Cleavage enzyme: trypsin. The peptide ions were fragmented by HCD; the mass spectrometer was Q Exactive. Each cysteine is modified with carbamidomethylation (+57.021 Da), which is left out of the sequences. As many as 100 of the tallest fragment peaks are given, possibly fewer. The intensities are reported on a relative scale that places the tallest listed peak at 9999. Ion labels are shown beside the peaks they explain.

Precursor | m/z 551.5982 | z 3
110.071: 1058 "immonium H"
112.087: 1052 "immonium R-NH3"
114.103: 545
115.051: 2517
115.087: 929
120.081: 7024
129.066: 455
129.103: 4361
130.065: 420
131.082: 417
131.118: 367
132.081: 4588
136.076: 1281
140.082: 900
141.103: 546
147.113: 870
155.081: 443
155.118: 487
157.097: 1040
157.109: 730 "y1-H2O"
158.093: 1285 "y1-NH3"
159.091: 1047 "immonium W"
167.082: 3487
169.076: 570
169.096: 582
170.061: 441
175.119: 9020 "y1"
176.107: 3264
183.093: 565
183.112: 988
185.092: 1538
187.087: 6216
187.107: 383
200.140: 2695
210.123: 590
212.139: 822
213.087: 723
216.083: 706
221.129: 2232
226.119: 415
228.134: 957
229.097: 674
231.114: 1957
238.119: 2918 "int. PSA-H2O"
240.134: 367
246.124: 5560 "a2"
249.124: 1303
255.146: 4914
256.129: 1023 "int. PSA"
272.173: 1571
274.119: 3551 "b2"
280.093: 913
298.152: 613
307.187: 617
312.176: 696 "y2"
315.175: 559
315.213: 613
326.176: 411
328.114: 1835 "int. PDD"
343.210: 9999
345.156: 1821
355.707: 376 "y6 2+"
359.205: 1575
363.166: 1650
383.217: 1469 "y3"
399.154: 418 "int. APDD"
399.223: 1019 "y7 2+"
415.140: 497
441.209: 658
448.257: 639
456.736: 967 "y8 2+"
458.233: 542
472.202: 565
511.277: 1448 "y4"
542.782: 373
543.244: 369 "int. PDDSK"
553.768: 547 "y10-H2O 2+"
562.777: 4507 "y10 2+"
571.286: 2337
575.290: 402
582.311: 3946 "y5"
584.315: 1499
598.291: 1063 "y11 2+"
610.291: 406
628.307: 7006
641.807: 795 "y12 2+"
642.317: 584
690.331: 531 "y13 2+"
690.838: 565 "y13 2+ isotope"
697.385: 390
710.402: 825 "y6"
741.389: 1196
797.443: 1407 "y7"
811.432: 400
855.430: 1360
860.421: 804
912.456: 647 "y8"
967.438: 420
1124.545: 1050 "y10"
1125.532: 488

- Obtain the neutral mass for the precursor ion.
  The calculation (m/z − 1.00728) × 3 returns 1651.773 Da.

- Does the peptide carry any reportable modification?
  No modification to report.

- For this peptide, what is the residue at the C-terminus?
  Arginine [R].

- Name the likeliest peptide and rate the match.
  SWPSAPDDSKAQAHR
Probability correct: 0.99
Could also be: none in contention

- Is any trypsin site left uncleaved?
  1, namely after K10.